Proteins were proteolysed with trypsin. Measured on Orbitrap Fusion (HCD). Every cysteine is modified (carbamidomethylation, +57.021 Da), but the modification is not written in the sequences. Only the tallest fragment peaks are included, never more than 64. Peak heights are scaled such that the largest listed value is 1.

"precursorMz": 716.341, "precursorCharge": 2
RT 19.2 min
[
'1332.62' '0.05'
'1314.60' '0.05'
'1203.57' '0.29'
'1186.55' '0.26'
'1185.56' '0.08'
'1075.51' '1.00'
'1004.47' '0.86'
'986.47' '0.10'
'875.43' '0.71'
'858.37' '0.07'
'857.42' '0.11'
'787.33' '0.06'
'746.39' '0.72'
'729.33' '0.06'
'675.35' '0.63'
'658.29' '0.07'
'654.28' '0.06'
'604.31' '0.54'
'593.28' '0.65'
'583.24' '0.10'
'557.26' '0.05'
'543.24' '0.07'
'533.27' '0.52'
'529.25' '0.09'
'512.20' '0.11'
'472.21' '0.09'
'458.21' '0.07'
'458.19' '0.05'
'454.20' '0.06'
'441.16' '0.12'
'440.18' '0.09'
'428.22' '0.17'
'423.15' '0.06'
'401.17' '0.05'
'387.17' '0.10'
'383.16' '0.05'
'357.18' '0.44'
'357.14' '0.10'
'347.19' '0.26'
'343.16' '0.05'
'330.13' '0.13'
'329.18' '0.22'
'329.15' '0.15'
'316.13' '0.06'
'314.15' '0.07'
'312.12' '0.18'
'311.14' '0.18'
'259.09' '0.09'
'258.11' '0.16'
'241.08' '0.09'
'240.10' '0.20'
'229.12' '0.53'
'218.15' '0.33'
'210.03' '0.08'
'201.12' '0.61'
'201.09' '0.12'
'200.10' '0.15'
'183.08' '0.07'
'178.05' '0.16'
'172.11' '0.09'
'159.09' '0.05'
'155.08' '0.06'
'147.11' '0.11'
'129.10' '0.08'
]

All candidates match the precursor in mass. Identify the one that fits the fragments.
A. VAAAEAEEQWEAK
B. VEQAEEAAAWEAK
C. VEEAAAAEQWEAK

Option B. b and y ions that find a matching peak: 5 for A, 16 for B and 7 for C.

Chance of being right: 0.99
Peak identities:
129.10 y1-H2O
147.11 y1
159.09 W immonium
172.11 QA-CO internal
183.08 AE-H2O internal
200.10 QA internal
201.09 AE internal
201.12 a2
218.15 y2
229.12 b2
240.10 EQ-H2O internal
241.08 EE-H2O internal
258.11 EQ internal
259.09 EE internal
311.14 EQA-H2O internal
312.12 AEE-H2O internal
316.13 WE internal
329.15 EQA internal
329.18 a3
330.13 AEE internal
343.16 EAAA internal
347.19 y3
357.18 b3
387.17 AWE internal
401.17 AEEA internal
428.22 b4
458.19 EQAE internal
458.21 AAWE internal
533.27 y4
557.26 b5
593.28 y11-H2O 2+
604.31 y5
675.35 y6
746.39 y7
857.42 y8-H2O
875.43 y8
986.47 y9-H2O
1004.47 y9
1075.51 y10
1185.56 y11-H2O
1186.55 y11-NH3
1203.57 y11
1314.60 y12-H2O
1332.62 y12